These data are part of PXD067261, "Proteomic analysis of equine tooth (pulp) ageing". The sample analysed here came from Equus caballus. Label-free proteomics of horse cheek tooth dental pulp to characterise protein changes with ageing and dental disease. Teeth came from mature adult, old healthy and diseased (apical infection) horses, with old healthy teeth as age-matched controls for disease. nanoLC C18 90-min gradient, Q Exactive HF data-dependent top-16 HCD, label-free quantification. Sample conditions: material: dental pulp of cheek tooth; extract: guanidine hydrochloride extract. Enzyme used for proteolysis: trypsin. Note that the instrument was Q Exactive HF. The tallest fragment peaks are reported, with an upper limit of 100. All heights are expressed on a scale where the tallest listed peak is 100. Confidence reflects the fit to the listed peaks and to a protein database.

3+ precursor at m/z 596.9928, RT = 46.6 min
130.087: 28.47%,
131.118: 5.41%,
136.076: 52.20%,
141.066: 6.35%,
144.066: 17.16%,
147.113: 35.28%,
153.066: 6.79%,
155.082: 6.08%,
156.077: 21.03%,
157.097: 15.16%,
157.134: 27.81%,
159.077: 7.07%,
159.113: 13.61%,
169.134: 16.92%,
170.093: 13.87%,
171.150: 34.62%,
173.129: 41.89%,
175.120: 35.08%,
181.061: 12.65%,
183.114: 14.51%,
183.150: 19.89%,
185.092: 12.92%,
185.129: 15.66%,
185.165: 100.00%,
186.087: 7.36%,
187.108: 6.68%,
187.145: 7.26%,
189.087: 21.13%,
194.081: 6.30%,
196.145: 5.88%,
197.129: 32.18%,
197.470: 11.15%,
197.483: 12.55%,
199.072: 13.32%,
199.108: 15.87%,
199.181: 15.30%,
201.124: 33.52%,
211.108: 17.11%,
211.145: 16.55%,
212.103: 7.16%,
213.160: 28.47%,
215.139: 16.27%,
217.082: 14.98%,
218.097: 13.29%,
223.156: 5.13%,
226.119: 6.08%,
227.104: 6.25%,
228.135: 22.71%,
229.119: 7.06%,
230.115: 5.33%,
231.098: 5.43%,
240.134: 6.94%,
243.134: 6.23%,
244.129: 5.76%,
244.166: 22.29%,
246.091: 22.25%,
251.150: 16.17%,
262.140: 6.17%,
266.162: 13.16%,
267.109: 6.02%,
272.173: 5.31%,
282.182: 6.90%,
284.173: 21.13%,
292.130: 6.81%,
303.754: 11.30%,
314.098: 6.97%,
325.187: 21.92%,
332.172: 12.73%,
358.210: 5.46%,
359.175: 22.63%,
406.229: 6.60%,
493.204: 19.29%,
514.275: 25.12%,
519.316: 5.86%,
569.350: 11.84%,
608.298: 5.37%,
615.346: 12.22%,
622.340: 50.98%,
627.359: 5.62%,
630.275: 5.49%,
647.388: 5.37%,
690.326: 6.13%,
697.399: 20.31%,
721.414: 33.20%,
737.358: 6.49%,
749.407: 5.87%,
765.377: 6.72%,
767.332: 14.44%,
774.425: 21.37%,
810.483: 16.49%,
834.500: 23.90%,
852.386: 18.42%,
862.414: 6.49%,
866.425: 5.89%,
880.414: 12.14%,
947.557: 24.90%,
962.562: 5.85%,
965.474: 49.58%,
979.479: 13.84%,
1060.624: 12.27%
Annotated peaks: 130.087: y1-NH3+ | 147.113: y1+ | 185.165: a2+ | 213.160: b2+ | 266.162: y2-H2O+ | 284.173: y2+ | 697.399: y7+ | 810.483: y8+ | 947.557: y9+ | 979.479: b9+ | 1060.624: y10+
Hits:
#1 VLDSEGQLHLVGSGLHK	90%
Explained intensity: 20%
Bonds covered: 7 of 16
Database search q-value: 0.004
Source protein: EMILIN-1 (EMILIN1, A0A9L0SFM0)
Location: 510-526
Precursor neutral mass: 1787.957 Da
Residues whose order the peaks leave open: V1-L2, D3-Q7, V11-L15